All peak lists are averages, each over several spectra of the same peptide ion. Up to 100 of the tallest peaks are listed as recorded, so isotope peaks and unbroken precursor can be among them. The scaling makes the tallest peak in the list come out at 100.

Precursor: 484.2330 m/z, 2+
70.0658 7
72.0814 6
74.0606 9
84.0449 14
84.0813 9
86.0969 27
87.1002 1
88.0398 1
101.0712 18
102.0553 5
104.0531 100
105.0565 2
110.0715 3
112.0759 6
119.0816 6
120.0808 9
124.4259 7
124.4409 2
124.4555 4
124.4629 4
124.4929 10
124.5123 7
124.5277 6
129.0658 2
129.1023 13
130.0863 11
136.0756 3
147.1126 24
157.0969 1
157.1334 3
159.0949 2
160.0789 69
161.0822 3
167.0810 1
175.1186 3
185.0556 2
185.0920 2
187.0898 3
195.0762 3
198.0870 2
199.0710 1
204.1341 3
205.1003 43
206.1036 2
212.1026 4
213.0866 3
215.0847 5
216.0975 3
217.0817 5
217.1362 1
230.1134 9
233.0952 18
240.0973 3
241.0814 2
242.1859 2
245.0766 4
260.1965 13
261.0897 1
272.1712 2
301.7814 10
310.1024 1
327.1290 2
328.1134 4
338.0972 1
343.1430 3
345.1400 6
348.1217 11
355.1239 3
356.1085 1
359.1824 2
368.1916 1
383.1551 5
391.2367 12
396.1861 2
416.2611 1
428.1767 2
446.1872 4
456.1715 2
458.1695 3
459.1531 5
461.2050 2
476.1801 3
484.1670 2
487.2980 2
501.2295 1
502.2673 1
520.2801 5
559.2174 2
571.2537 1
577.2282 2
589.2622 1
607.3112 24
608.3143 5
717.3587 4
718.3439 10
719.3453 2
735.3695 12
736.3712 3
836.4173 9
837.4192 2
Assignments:
  74.0606 imm T
  84.0449 imm E-H2O
  84.0813 imm K-NH3
  86.0969 imm L/I
  87.1002 imm L/I M+1
  101.0712 imm Q
  102.0553 imm E
  104.0531 imm M
  105.0565 imm M M+1
  129.1023 y1-H2O
  130.0863 y1-NH3
  147.1126 y1
  198.0870 int(QS-H2O)
  199.0710 int(SE-H2O)
  205.1003 a2
  206.1036 a2 M+1
  212.1026 int(TQ-H2O)
  215.0847 b2-H2O
  216.0975 int(QS)
  217.0817 int(SE)
  230.1134 int(TQ)
  233.0952 b2
  242.1859 y2-H2O
  260.1965 y2
  261.0897 int(EM)
  327.1290 int(QSE-H2O)
  343.1430 b3-H2O
  345.1400 int(QSE)
  348.1217 int(SEM)
  359.1824 y6-H2O²⁺
  368.1916 y6²⁺
  391.2367 y3
  446.1872 int(TQSE)
  461.2050 int(SEML)
  476.1801 int(QSEM)
  502.2673 y4-H2O
  520.2801 y4
  559.2174 b5-H2O
  577.2282 b5
  607.3112 y5
  608.3143 y5 M+1
  717.3587 y6-H2O
  718.3439 y6-NH3
  719.3453 y6-NH3 M+1
  735.3695 y6
  736.3712 y6 M+1
  836.4173 y7
  837.4192 y7 M+1
Peptide call: MTQSEMLK (confident, 99%)
Modifications: none; Explained intensity: 66%; Residues the ladder does not order: none

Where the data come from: Source species: Escherichia coli. The peptide ions were fragmented by HCD.